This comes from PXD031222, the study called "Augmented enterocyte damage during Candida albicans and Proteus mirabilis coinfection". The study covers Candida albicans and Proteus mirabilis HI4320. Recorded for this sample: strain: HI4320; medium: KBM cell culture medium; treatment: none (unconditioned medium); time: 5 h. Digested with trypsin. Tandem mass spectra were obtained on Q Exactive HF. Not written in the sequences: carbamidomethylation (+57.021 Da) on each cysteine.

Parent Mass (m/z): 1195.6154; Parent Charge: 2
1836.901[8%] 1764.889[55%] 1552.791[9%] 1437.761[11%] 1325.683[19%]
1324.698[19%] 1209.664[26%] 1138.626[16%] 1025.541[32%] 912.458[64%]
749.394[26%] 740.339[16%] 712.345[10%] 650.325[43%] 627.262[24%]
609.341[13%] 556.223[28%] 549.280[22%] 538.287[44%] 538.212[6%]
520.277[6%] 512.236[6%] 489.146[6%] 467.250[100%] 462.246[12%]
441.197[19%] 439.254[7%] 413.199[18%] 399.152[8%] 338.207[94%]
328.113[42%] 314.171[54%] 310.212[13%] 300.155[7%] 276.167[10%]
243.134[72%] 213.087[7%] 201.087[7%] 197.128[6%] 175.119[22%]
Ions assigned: 175.12 is y1 | 276.17 is y2 | 462.25 is y3 | 549.28 is y4 | 650.33 is y5 | 749.39 is y6 | 912.46 is y7 | 1025.54 is y8 | 1138.63 is y9 | 1209.66 is y10 | 1324.70 is y11 | 1552.79 is y13 | 1764.89 is y15 | 338.21 is b3-NH3 | 467.25 is b4-NH3 | 538.29 is b5-NH3 | 201.09 is int(EA) | 213.09 is int(PD) | 243.13 is int(LE) | 300.16 is int(IDA) | 314.17 is int(LEA) | 328.11 is int(PDD) | 399.15 is int(APDD) | 441.20 is int(PDDI) | 556.22 is int(PDDID) | 627.26 is int(PDDIDA)
Ranked matches:
1. QILEAAPDDIDALIYVTSWTR, probability 0.99
Modified residues: none
Formula: C108H168N26O35
Precursor error: -0.1 ppm
Matched intensity: 85%
Backbone bonds with an ion: 13 of 20
Neutral mass: 2389.216 Da